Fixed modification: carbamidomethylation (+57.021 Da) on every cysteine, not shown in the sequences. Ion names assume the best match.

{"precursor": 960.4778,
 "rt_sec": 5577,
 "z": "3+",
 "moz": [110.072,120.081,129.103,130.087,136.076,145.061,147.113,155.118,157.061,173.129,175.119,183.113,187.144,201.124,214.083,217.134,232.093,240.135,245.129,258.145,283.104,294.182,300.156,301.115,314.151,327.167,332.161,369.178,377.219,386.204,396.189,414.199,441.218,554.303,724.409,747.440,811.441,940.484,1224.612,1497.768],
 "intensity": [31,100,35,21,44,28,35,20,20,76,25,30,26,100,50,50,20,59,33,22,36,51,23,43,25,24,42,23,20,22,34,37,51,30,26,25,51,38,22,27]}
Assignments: 147.113: y1 | 294.182: y2 | 441.218: y3 | 554.303: y4 | 724.409: y6 | 811.441: y7 | 940.484: y8 | 1497.768: y12 | 1224.612: y21(2+) | 201.124: b2 | 258.145: b3 | 129.103: y1-H2O | 130.087: y1-NH3 | 377.219: y3-CH4SO | 747.440: y7-CH4SO | 183.113: b2-H2O | 240.135: b3-H2O | 327.167: b4-H2O | 414.199: b5-H2O | 173.129: a2 | 145.061: SG internal | 214.083: SGS-H2O internal | 217.134: PF-CO internal | 232.093: SGS internal | 245.129: PF internal | 314.151: SPF-H2O internal | 332.161: SPF internal | 120.081: imm(F)
Top candidate: LSGSSPFSSAFNSLSLDK[GG]ESGLLM[Oxidation]FK
Posterior probability: 90%
Intensity explained: 77%
Backbone bonds with an ion: 11 of 25
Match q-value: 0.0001
Source protein: Protein NYNRIN (NYNRIN, Q9P2P1)
Location: 1501-1526
Organism: Homo sapiens
Order not fixed by the main ion series: L1-S2, P6-L14, S15-K18, G21-L22

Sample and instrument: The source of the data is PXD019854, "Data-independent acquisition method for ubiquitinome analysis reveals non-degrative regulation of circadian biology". This sample is of Homo sapiens origin. Experimental condition: strain: U2OS; material: cells; treatment: MG132 (proteasome inhibitor); dose: 10 µM; time: 4 h; medium: DMEM with 10% fetal bovine serum; extract: diGly (K-ε-GG) antibody enrichment; fraction: pool P2. Protease used: trypsin. Acquisition details: instrument Q Exactive, fragmentation HCD.